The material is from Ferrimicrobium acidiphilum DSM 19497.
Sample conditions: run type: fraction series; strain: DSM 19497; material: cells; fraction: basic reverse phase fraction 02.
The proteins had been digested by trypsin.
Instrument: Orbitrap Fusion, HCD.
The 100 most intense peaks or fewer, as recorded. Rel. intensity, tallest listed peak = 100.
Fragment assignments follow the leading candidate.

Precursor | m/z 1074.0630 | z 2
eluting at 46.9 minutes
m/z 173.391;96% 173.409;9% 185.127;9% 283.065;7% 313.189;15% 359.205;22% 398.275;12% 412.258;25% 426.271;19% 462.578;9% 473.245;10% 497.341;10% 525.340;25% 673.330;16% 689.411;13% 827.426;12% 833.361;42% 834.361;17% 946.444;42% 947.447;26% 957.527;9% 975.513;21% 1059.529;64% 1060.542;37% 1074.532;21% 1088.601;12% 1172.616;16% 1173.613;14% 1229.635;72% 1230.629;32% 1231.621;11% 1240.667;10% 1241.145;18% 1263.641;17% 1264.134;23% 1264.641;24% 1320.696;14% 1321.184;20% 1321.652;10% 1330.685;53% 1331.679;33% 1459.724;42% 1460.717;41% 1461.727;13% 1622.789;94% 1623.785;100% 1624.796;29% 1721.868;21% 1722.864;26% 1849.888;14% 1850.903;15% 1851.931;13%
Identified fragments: 185.13 b2 | 359.21 y3 | 398.28 a5 | 426.27 b5 | 473.25 y4 | 525.34 b6 | 673.33 y6 | 833.36 y7 | 834.36 y7 isotope | 946.44 y8 | 947.45 y8 isotope | 975.51 b10 | 1059.53 y9 | 1060.54 y9 isotope | 1088.60 b11 | 1172.62 y10 | 1173.61 y10 isotope | 1229.64 y11 | 1230.63 y11 isotope | 1330.69 y12 | 1331.68 y12 isotope | 1459.72 y13 | 1460.72 y13 isotope | 1461.73 y13 2nd isotope | 1622.79 y14 | 1623.79 y14 isotope | 1624.80 y14 2nd isotope | 1721.87 y15 | 1722.86 y15 isotope
Peptide call: ALIGAVYETGILLC(+57.02)AENPSR - 99%
Explained intensity: 70%; Bond coverage: 13 of 19; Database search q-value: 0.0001; Protein match: Proteasome subunit alpha 2 (prcA2, A0A0D8FY35); Residues: 29-48; Organism: Ferrimicrobium acidiphilum; Order taken from the database: A1-L2, I3-A5, A15-E16, P18-R20